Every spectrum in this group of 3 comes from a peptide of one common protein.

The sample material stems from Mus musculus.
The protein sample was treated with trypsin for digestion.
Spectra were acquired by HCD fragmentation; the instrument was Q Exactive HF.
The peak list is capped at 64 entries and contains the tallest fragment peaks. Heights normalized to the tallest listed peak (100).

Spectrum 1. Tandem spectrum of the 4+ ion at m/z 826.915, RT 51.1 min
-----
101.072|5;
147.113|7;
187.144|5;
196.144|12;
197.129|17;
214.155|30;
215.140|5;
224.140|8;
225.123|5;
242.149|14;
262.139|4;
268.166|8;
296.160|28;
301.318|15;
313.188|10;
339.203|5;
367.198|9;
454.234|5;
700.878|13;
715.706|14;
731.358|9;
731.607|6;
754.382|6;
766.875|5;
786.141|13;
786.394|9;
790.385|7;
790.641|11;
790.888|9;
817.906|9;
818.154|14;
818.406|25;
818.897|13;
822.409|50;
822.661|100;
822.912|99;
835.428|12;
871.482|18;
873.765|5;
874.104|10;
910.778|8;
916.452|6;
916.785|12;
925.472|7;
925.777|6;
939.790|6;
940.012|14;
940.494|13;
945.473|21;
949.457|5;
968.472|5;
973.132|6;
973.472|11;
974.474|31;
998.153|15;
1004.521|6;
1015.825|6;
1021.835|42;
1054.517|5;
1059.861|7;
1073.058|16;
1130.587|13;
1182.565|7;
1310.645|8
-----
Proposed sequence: QLAASSQDMIDHEHPESTRLTIRQAQVDK (very high)
Marked peaks: a1 = 101.072; y1 = 147.113; int. LT-CO = 187.144; int. LT-H2O = 197.129; a2 = 214.155; int. LT = 215.140; b2-H2O = 224.140; b2-NH3 = 225.123; b2 = 242.149; y2 = 262.139; b3-NH3 = 296.160; b3 = 313.188; b4-NH3 = 367.198; b5-NH3 = 454.234; y18+++ = 715.706; p-H2O++++ = 822.409; p-NH3++++ = 822.661; p-NH3++++ 13C = 822.912; y21+++ = 835.428; y15++ = 871.482; y22+++ = 873.765; y22+++ 13C = 874.104; y23+++ = 916.452; y23+++ 13C = 916.785; y16++ = 940.012; y24+++ = 945.473; y25+++ = 974.474; y26+++ = 998.153; y17++ = 1004.521; y27+++ = 1021.835; y18++ = 1073.058; y19++ = 1130.587

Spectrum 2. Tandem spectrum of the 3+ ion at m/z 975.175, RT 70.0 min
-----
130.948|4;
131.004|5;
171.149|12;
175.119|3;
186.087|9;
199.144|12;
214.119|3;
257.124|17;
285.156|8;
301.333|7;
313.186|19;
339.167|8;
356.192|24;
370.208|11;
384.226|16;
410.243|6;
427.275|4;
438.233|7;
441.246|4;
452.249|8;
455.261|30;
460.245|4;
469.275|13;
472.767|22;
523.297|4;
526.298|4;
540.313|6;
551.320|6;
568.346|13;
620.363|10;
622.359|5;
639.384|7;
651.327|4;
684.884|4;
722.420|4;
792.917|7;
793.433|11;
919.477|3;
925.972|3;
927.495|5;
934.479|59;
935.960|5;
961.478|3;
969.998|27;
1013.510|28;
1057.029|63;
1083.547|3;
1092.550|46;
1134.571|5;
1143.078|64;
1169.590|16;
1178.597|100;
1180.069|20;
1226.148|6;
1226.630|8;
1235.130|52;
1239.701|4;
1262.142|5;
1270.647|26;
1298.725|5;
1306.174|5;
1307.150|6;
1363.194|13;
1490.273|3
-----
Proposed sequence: VVNAAIATASSAPGESEEPVVPSASRGLTR (very high)
Marked peaks: a2 = 171.149; y1 = 175.119; int. NA = 186.087; b2 = 199.144; int. VN = 214.119; int. NAA = 257.124; int. VNA = 285.156; b3 = 313.186; int. VNAA = 356.192; int. NAAI = 370.208; b4 = 384.226; b5-NH3 = 438.233; b5 = 455.261; y9++ = 472.767; b6-NH3 = 551.320; b6 = 568.346; y12++ = 620.363; b7-NH3 = 622.359; b7 = 639.384; y13++ = 684.884; b8-H2O = 722.420; y15++ = 792.917; y18-NH3++ = 925.972; y9-NH3 = 927.495; y18++ = 934.479; y19-NH3++ = 961.478; y19++ = 969.998; y20++ = 1013.510; y21++ = 1057.029; y22-H2O++ = 1083.547; y22++ = 1092.550; y23-NH3++ = 1134.571; y23++ = 1143.078; y24-H2O++ = 1169.590; y24++ = 1178.597; y25-NH3++ = 1226.630; y25++ = 1235.130; y12 = 1239.701; y26-NH3++ = 1262.142; y26++ = 1270.647; y27++ = 1306.174; y28++ = 1363.194

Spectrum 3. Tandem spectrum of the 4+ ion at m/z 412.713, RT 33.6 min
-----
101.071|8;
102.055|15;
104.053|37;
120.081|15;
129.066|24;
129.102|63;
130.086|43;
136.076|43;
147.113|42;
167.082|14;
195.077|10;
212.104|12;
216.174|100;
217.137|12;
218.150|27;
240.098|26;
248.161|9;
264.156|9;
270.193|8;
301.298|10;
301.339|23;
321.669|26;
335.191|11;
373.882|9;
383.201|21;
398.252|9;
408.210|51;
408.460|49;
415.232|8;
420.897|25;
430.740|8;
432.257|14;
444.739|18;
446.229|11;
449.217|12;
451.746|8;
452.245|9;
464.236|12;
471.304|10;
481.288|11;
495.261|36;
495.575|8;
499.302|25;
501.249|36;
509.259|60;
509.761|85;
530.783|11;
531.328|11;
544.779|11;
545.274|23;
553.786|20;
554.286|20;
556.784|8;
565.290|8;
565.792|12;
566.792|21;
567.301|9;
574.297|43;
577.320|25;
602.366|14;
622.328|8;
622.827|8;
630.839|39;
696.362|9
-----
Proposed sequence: QQMLEREMAVREK (very high)
Marked peaks: a1 = 101.071; E immonium = 102.055; M immonium = 104.053; y1-H2O = 129.102; y1-NH3 = 130.086; y1 = 147.113; b2-NH3 = 240.098; y9+++ = 383.201; p-H2O++++ = 408.210; p-NH3++++ = 408.460; y3-NH3 = 415.232; y10+++ = 420.897; y3 = 432.257; b7-H2O++ = 449.217; b4 = 501.249; y4 = 531.328; y9-H2O++ = 565.290; y9-NH3++ = 565.792; y9++ = 574.297; y5 = 602.366; y10-NH3++ = 622.328; y10-NH3++ 13C = 622.827; y10++ = 630.839; y11++ = 696.362

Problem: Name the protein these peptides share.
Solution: Spectrin beta chain (Sptbn2, Q68FG2).